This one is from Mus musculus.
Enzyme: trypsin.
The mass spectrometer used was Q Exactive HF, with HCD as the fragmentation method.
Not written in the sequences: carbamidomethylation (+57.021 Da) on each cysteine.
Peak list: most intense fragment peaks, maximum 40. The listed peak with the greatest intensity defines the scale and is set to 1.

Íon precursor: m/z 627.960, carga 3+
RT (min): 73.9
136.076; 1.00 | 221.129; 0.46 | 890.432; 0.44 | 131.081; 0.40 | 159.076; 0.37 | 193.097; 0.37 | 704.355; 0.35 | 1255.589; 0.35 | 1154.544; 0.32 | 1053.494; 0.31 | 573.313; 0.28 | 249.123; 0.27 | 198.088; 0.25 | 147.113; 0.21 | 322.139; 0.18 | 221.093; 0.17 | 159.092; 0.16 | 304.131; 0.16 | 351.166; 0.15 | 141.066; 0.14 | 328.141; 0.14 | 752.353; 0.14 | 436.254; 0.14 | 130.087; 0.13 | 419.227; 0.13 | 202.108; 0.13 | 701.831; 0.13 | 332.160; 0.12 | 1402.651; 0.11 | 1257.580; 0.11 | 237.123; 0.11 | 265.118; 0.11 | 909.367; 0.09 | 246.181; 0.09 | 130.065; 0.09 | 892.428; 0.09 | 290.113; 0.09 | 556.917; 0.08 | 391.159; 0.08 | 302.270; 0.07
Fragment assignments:
mz,ion
130.087,y(1)-NH3
131.081,a(2)
136.076,imm Y
141.066,b(2)-H2O
147.113,y(1)
159.076,b(2)
159.092,imm W
193.097,int(GY-CO)
198.088,b(3)-H2O
221.093,int(GY)
221.129,int(TF-CO)
237.123,int(YT-CO)
246.181,y(2)
249.123,int(TF)
265.118,int(YT)
304.131,int(GYT-H2O)
322.139,int(GYT)
328.141,int(HW(kyn))
419.227,y(3)-NH3
436.254,y(3)
573.313,y(4)
701.831,y(10)(2+)
704.355,y(5)
752.353,y(11)(2+)
890.432,y(6)
1053.494,y(7)
1154.544,y(8)
1255.589,y(9)
1402.651,y(10)
Top candidate: ASGYTFTTYWMHW(kyn)VK (0.90)
Formula: C90H120N20O23S
Calculated mass: 1880.8556 Da
Explained intensity: 87%
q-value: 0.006
Organism: Mus musculus
Measured neutral mass: 1880.858 Da